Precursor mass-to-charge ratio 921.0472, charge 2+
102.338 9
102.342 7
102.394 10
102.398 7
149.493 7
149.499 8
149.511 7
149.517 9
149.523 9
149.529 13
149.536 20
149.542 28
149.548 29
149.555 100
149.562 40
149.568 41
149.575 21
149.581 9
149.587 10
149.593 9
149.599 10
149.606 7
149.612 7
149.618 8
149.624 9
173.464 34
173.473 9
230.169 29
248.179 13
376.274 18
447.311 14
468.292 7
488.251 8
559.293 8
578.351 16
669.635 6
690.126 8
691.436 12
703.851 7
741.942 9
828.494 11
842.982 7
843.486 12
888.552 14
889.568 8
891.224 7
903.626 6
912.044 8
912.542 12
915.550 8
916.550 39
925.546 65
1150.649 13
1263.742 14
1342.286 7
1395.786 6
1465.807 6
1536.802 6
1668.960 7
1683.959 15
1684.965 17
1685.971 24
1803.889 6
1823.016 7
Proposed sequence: [TMT6plex]-EEAK[TMT6plex]PHIMAK[TMT6plex] [very strong, 99%]
Modifications: a TMT 6/10/11-plex tag on the N-terminus, a TMT 6/10/11-plex tag on K4 and a TMT 6/10/11-plex tag on K10 | Calculated monoisotopic mass: 1840.0849 Da | Precursor mass error: -2.8 ppm | Matched intensity: 31% | Bonds covered: 9 of 9 | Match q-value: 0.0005 | Protein match: 2-methylcitrate dehydratase-like protein (CTHT_0013170, G0S1D1) | Residues: 509-518 | Taxon: Chaetomium thermophilum | Observed mass: 1840.080 Da | Stretches of unproven order: none
Peak labels: {"y1 +K[TMT6plex]": 376.274, "y2 +A": 447.311, "y3 +M": 578.351, "y4 +I": 691.436, "y5 +H": 828.494, "y6 +P": 925.546, "y9^2+ +EAK[TMT6plex]": 741.942, "b2 +[TMT6plex]-EE": 488.251, "b3 +A": 559.293, "b4 +K[TMT6plex]": 916.550, "b6 +PH": 1150.649, "b7 +I": 1263.742, "b9 +MA": 1465.807, "a4": 888.552, "precursor-H2O^2+": 912.044, "precursor-NH3^2+": 912.542, "tag ion": 230.169}

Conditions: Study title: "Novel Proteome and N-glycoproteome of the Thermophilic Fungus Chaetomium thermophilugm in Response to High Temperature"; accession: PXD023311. Species: Thermochaetoides thermophila. Recorded for this sample: strain: CGMCC 3.17990; material: mycelium; medium: CCM medium; time: 3 days growth; temperature: 30, 50 and 55 °C mixed in one TMT set; fraction: 5. Enzyme: trypsin. The mass spectrometer used was Q Exactive Plus, with HCD as the fragmentation method.